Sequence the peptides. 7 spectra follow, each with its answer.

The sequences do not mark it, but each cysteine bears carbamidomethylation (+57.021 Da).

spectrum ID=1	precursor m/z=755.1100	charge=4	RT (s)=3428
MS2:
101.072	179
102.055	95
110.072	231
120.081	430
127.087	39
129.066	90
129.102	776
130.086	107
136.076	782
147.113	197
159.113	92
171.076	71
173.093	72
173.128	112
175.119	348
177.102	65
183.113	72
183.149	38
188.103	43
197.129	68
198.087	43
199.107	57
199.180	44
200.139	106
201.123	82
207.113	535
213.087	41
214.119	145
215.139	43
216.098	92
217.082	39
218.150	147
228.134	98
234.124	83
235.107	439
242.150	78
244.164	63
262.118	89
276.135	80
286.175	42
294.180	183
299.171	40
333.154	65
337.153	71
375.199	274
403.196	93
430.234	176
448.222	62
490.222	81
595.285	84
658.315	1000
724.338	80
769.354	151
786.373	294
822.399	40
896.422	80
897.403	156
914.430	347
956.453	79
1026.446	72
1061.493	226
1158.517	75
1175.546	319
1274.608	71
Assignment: CRDMITRRSLGYAYVNFQQPADAER
Chance of being right: 90%
Chemical formula: C128H201N41O40S2
Bond coverage: 9 of 24
Order taken from the database: C1-Y14, P20-A21, A23-E24
Peaks accounted for: 175.119: y1, 375.199: y3, 188.103: y3++, 490.222: y4, 658.315: y6, 786.373: y7, 914.430: y8, 1061.493: y9, 1175.546: y10, 1274.608: y11, 769.354: y7-NH3, 896.422: y8-H2O, 897.403: y8-NH3, 1158.517: y10-NH3, 956.453: y17-NH3++, 173.128: int(SL-CO), 183.113: int(SL-H2O), 197.129: int(IT-H2O), 201.123: int(SL), 207.113: int(YA-CO), 214.119: int(VN), 215.139: int(IT), 234.124: int(NF-CO), 235.107: int(YA), 262.118: int(NF), 276.135: int(FQ), 448.222: int(AYVN), 101.072: Imm-Q, 102.055: Imm-E, 120.081: Imm-F, 136.076: Imm-Y

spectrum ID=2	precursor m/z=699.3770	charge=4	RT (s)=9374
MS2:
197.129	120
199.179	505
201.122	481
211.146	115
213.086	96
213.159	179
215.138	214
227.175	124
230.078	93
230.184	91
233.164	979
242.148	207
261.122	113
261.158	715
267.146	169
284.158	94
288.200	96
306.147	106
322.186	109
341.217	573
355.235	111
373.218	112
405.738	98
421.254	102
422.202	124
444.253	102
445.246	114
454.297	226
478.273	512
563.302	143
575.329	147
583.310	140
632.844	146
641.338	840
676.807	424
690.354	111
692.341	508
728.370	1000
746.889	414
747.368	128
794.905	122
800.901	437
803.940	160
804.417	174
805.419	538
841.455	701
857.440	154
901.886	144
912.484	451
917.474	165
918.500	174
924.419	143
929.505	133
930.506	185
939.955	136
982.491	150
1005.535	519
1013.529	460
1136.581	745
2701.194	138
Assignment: [+43.0058]-RMAGLKVLQLINDNTATALSYGVFR
Chance of being right: 90%
Chemical formula: C123H204N36O36S
Bond coverage: 8 of 24
Source protein: Hypoxia up-regulated protein 1 (HYOU1, Q9Y4L1)
Location: 193-217
Species: Homo sapiens
Order taken from the database: R1-A16, F24-R25
Peaks accounted for: 322.186: y2, 421.254: y3, 478.273: y4, 641.338: y5, 728.370: y6, 841.455: y7, 912.484: y8, 1013.529: y9, 242.148: int(AGL), 341.217: int(VLQ), 355.235: int(LQL), 454.297: int(VLQL)

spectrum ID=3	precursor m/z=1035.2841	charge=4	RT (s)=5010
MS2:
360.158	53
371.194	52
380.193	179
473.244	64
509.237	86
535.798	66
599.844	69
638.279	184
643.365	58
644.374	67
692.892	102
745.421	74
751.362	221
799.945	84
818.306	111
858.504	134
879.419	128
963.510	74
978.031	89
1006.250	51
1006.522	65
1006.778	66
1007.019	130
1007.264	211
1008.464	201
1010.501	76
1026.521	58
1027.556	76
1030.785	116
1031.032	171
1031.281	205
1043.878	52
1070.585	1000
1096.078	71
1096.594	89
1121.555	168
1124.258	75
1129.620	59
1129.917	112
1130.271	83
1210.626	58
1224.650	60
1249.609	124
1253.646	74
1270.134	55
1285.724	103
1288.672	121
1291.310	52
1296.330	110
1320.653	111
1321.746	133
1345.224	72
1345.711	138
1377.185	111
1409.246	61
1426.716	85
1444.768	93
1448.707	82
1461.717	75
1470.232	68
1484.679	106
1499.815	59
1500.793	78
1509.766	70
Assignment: LHEEEIQELQAQIQEQHVQIDVDVSKPDLTAALRDV selected as M+1
Chance of being right: 90%
Chemical formula: C178H290N50O63
Bond coverage: 25 of 35
Source protein: Vimentin (VIM, P08670)
Location: 237-272
Species: Homo sapiens
Order taken from the database: L1-H2, E15-Q16, Q19-D21, P27-D28, A31-V36
Peaks accounted for: 644.374: y6, 745.421: y7, 858.504: y8, 1070.585: y10, 535.798: y10++, 599.844: y11++, 1285.724: y12, 643.365: y12++, 692.892: y13++, 1499.815: y14, 799.945: y15++, 978.031: y18++, 1027.556: y19++, 1096.078: y20++, 1224.650: y22++, 1288.672: y23++, 1345.224: y24++, 1409.246: y25++, 1444.768: y26++, 963.510: y26+++, 1043.878: y28+++, 1296.330: y34+++, 380.193: b3, 509.237: b4, 638.279: b5, 751.362: b6, 879.419: b7, 1008.464: b8, 1121.555: b9, 1249.609: b10, 1320.653: b11, 1448.707: b12, 1270.134: b21++, 1377.185: b23++, 1426.716: b24++, 1470.232: b25++, 1461.717: b25-NH3++, 1030.785: precursor-NH3++++, 371.194: int(EIQ), 1031.032: precursor-NH3++++ iso1, 1031.281: precursor-NH3++++ iso2

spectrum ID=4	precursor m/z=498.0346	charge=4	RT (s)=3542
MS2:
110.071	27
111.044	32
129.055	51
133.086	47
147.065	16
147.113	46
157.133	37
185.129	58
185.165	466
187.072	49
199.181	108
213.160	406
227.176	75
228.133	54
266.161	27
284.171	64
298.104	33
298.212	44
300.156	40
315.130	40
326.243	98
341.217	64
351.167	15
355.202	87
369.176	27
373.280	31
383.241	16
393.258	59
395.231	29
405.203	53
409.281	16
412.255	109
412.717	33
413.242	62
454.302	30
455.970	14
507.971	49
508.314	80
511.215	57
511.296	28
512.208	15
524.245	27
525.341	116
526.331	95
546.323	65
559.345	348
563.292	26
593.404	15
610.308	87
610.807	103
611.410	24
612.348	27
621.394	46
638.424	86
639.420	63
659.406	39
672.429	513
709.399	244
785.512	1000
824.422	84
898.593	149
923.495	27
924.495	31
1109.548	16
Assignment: IAILNIIQGEVDPTQVHK selected as M+1
Chance of being right: 90%
Chemical formula: C89H150N24O27
Bond coverage: 13 of 17
Order taken from the database: I1-A2, L4-N5, I7-Q8, G9-E10
Peaks accounted for: 147.113: y1, 284.171: y2, 383.241: y3, 511.296: y4, 612.348: y5, 709.399: y6, 355.202: y6++, 824.422: y7, 412.717: y7++, 923.495: y8, 1109.548: y10, 185.129: b2, 298.212: b3, 525.341: b5, 638.424: b6, 266.161: y2-H2O, 610.308: y11-H2O++, 610.807: y11-NH3++, 508.314: b5-NH3, 621.394: b6-NH3, 157.133: a2, 315.130: int(QGE), 341.217: int(ILN), 412.255: int(AILN), 454.302: int(ILNI), 563.292: int(PTQVH), 110.071: Imm-H, 924.495: y8 iso1

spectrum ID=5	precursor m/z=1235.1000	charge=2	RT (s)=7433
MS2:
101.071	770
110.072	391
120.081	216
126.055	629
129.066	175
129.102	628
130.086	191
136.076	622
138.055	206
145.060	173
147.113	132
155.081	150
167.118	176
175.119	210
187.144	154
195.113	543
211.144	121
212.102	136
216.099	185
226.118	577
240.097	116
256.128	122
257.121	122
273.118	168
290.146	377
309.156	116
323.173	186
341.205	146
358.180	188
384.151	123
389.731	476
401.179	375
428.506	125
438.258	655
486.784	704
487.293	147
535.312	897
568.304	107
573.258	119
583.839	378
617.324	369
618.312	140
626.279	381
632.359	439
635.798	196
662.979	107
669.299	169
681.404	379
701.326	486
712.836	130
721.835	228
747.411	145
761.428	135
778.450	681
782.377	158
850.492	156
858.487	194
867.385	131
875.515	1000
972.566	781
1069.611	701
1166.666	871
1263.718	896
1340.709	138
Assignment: [+43.0058]-GYMGQTAYQYPPPPPPPPPSRK
Chance of being right: 90%
Chemical formula: C114H165N29O31S
Bond coverage: 9 of 21
Source protein: Probable ATP-dependent RNA helicase DDX17 (DDX17, Q92841)
Location: 708-729
Species: Homo sapiens
Order taken from the database: G1-Y10, P19-R21
Peaks accounted for: 147.113: y1, 487.293: y4, 681.404: y6, 778.450: y7, 875.515: y8, 972.566: y9, 1069.611: y10, 1166.666: y11, 583.839: y11++, 1263.718: y12, 632.359: y12++, 129.102: y1-H2O, 130.086: y1-NH3, 761.428: y7-NH3, 858.487: y8-NH3, 101.071: Imm-Q, 136.076: Imm-Y

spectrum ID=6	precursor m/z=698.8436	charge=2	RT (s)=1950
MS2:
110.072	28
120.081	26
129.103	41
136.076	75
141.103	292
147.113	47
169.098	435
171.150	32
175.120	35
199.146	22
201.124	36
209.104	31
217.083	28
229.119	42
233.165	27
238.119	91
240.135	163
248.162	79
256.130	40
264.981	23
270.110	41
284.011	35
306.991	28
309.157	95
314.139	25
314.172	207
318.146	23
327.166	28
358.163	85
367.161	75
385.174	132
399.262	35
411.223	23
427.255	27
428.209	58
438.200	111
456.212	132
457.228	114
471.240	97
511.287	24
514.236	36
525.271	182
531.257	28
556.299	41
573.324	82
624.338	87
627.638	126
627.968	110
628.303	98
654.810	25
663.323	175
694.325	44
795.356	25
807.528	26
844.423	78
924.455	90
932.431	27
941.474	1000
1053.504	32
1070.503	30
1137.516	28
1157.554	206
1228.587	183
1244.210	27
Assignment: APASEPGYVNYTK
Chance of being right: 99%
Chemical formula: C63H93N15O21
Bond coverage: 11 of 12
Source protein: DDB1- and CUL4-associated factor 15 (DCAF15, Q66K64)
Location: 379-391
Species: Homo sapiens
Order taken from the database: G7-Y8
Peaks accounted for: 147.113: y1, 248.162: y2, 411.223: y3, 525.271: y4, 624.338: y5, 844.423: y7, 941.474: y8, 471.240: y8++, 1157.554: y10, 1228.587: y11, 663.323: y12++, 169.098: b2, 240.135: b3, 327.166: b4, 456.212: b5, 129.103: y1-H2O, 924.455: y8-NH3, 1053.504: y9-NH3, 654.810: y12-NH3++, 309.157: b4-H2O, 438.200: b5-H2O, 141.103: a2, 217.083: int(SE), 238.119: int(PAS-H2O), 256.130: int(PAS), 318.146: int(PGY), 385.174: int(PASE), 531.257: int(PGYVN), 694.325: int(PGYVNY), 136.076: Imm-Y

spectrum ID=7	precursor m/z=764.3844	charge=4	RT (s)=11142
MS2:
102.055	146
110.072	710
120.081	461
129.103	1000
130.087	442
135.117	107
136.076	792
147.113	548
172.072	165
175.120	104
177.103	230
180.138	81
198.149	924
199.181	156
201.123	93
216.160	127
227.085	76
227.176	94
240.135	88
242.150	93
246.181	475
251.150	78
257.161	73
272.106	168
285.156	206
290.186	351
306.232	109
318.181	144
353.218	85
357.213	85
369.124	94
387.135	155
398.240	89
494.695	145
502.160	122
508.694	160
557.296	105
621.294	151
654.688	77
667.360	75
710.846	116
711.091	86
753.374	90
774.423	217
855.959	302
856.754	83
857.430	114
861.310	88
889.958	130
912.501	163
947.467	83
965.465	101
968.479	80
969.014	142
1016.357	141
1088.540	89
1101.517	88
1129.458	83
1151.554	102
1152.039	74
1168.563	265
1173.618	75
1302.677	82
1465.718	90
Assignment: [+42.0106]-RCKDDEFTHLYTLIVRPDNTYEVK
Chance of being right: 90%
Chemical formula: C135H208N36O43S
Bond coverage: 9 of 23
Source protein: Calreticulin (CALR, P27797)
Location: 162-185
Species: Homo sapiens
Order taken from the database: R1-K3, D4-H9, T12-L13, I14-R16, P17-D18, N19-E22
Peaks accounted for: 147.113: y1, 246.181: y2, 753.374: y6, 965.465: y8, 667.360: y11++, 774.423: y13++, 855.959: y14++, 912.501: y15++, 856.754: y21+++, 1151.554: b18++, 129.103: y1-H2O, 130.087: y1-NH3, 357.213: y3-H2O, 102.055: Imm-E, 110.072: Imm-H, 120.081: Imm-F, 136.076: Imm-Y

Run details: Taxon: Homo sapiens. Method used for fragmentation: HCD.